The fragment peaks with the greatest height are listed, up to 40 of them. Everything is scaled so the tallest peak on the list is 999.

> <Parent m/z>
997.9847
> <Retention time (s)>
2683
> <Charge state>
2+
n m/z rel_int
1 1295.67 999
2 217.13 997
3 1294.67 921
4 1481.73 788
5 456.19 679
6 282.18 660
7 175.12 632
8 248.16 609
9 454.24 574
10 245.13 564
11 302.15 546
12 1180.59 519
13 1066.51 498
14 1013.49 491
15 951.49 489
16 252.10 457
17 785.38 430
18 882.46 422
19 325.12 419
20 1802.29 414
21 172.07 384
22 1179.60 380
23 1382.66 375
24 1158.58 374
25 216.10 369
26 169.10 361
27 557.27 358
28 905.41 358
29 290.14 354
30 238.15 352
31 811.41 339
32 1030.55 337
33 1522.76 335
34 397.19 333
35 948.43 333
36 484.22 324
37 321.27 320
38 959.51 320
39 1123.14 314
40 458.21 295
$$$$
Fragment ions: y2 +TK (248.16); y7 (811.41); y8 +A (882.46); y9 +M (1013.49); y12 +PAL (1294.67); y14 +PM (1522.76); b2 +GN (172.07); y11-H2O (1179.60); y11-NH3 (1180.59); b3-NH3 (252.10); b5-NH3 (456.19); int. PAL (282.18); int. PFG (302.15); int. PMPA (397.19); y12 iso1 (1295.67)
What it could be:
1. GNPFGPMPALMATAEYVTK - 90%
Mods: none
Backbone bonds with an ion: 7 of 18
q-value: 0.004
Taxon: Flavobacterium johnsoniae
Neutral mass: 1993.955 Da
Order not shown by the fragments: G1-N2, P3-G5, P6-M7, P8-L10, T13-V17, T18-K19

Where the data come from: Origin (species): Flavobacterium johnsoniae UW101. Sample details: strain: UW101; material: soluble fraction; extract: SDS-PAGE gel bands, trypsin digest. Proteins were cut into peptides with trypsin. Spectra were acquired on Orbitrap Fusion Lumos.